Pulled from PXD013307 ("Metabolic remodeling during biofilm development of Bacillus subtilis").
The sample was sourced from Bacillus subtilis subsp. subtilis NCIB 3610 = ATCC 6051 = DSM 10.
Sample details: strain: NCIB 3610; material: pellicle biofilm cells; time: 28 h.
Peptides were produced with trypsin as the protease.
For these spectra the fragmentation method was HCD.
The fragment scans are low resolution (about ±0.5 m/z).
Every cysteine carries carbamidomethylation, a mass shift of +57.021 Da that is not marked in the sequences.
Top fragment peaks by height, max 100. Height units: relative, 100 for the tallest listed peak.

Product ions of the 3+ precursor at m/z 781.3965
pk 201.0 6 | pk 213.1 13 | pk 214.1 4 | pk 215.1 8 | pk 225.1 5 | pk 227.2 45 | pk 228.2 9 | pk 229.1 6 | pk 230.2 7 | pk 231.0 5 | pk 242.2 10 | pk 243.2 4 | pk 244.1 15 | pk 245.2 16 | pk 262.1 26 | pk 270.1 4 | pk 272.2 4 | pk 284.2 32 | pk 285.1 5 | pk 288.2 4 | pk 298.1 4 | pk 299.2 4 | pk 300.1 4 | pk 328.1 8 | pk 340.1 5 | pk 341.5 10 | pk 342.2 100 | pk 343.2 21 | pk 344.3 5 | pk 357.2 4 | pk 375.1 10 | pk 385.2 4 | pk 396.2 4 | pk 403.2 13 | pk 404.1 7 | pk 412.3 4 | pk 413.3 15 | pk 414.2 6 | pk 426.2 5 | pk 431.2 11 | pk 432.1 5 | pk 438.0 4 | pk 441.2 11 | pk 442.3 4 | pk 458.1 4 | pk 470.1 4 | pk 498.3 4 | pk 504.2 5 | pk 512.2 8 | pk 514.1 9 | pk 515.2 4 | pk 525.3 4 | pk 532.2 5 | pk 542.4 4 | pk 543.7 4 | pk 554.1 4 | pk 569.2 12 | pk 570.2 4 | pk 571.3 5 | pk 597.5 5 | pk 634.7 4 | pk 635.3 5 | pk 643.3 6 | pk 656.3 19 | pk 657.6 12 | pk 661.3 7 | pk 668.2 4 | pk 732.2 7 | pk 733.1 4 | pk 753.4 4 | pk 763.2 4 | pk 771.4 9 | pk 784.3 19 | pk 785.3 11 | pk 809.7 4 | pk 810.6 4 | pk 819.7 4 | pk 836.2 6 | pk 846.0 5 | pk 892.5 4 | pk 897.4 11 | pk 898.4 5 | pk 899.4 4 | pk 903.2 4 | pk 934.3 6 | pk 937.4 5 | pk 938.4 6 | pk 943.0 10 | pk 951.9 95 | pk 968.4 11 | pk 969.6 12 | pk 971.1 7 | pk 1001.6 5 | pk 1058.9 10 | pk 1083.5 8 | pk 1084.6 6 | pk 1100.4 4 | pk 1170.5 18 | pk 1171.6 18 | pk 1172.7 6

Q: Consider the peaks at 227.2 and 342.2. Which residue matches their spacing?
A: The gap comes to 115.0. The residue that fits is aspartate (D), residue mass 115.0.

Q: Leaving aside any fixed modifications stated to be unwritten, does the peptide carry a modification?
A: No modification to report.

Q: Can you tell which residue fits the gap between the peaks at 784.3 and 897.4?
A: The gap comes to 113.1. The residue that fits is leucine or isoleucine (L/I), residue mass 113.1.

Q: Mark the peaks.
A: 262.1 [y2 +SR]; 375.1 [y3 +L]; 512.2 [y4 +H]; 569.2 [y5 +G]; 656.3 [y6 +S]; 784.3 [y7 +Q]; 897.4 [y8 +L]; 968.4 [y9 +A]; 1083.5 [y10 +D]; 1170.5 [y11 +S]; 951.9 [y18 2+]; 1058.9 [y20 2+ +DV]; 227.2 [b2 +LI]; 342.2 [b3 +D]; 441.2 [b4 +V]; 244.1 [y2-H2O]; 357.2 [y3-H2O]; 442.3 [b4 isotope]; 570.2 [y5 isotope]; 785.3 [y7 isotope]; 898.4 [y8 isotope]

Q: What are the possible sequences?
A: LIDVPDAFTEASDALQSGHLSR (prob. 99%)

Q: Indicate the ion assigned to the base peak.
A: m/z 342.2 is due to b3, that is, the first 3 residues (LID), charge 1+.

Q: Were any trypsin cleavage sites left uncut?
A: No, none.

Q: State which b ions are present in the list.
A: b2, b3 and b4.

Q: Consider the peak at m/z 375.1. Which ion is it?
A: m/z 375.1 is labelled y3, which refers to the last 3 residues (LSR), charge 1+.